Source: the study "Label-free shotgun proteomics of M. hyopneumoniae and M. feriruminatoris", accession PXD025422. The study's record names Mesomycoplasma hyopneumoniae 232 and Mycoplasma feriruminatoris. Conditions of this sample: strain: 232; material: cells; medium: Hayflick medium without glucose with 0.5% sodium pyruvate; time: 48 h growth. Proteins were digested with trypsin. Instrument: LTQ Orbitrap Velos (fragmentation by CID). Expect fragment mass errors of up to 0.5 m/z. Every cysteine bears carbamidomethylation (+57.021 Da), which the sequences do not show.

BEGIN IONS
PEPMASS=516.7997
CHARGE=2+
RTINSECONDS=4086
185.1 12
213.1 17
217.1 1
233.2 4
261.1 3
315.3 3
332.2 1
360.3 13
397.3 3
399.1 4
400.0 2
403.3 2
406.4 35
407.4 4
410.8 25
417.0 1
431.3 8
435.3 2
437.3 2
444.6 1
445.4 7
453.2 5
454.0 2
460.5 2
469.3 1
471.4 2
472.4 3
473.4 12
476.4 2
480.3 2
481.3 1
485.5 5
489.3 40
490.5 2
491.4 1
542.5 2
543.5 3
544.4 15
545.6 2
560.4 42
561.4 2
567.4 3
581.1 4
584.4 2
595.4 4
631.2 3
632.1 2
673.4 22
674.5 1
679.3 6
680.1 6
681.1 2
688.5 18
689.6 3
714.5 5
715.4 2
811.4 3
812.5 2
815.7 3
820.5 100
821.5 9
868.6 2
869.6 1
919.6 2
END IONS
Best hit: IVFIAPMNK
P(correct): 99%
Modifications: none
Chemical formula: C49H81N11O11S
Calculated monoisotopic mass: 1031.5838 Da
Share of listed intensity explained: 66%
Backbone bonds with an ion: 6 of 8
From protein: Lipase-esterase (lip3, Q601F4)
Precursor neutral mass: 1031.585 Da
Stretches of unproven order: P6-M7, N8-K9
What each peak is: 185.1 a2, 213.1 b2, 261.1 y2, 360.3 b3, 410.8 y7++, 445.4 a4, 460.5 y8++, 473.4 b4, 489.3 y4, 490.5 y4 iso1, 544.4 b5, 545.6 b5 iso1, 560.4 y5, 561.4 y5 iso1, 673.4 y6, 674.5 y6 iso1, 820.5 y7, 821.5 y7 iso1, 868.6 b8-H2O, 869.6 b8-H2O iso1